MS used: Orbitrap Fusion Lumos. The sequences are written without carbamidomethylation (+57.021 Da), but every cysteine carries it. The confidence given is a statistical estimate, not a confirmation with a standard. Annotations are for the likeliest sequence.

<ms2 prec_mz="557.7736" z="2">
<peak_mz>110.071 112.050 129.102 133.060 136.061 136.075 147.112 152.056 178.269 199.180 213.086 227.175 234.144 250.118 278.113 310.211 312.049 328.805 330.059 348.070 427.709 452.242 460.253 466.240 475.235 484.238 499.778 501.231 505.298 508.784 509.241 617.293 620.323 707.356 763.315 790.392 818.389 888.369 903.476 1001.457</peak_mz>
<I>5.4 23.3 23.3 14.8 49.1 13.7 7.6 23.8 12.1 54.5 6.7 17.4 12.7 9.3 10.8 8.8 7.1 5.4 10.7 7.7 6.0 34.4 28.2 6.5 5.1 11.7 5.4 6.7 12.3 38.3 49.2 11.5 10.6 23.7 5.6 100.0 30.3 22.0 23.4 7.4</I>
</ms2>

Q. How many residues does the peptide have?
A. 10 amino acid residues.

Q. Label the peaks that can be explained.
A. 147.112 [y1+ +K] | 234.144 [y2+ +S] | 505.298 [y5+ +ATV] | 620.323 [y6+ +D] | 707.356 [y7+ +S] | 888.369 [y8+ +T[Phospho]] | 1001.457 [y9+ +I] | 501.231 [y9++] | 227.175 [b2+ +II] | 129.102 [y1-H2O+] | 790.392 [y8-H3PO4+] | 903.476 [y9-H3PO4+] | 452.242 [y9-H3PO4++] | 310.211 [b3-H3PO4+] | 199.180 [a2+] | 508.784 [precursor-H3PO4++]

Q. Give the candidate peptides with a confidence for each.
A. IIT[Phospho]SDATVSK
Probability: 0.98

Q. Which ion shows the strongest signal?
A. m/z 790.392 is assigned as y8-H3PO4+, that is, the last 8 residues (TSDATVSK), charge 1+ after loss of phosphoric acid.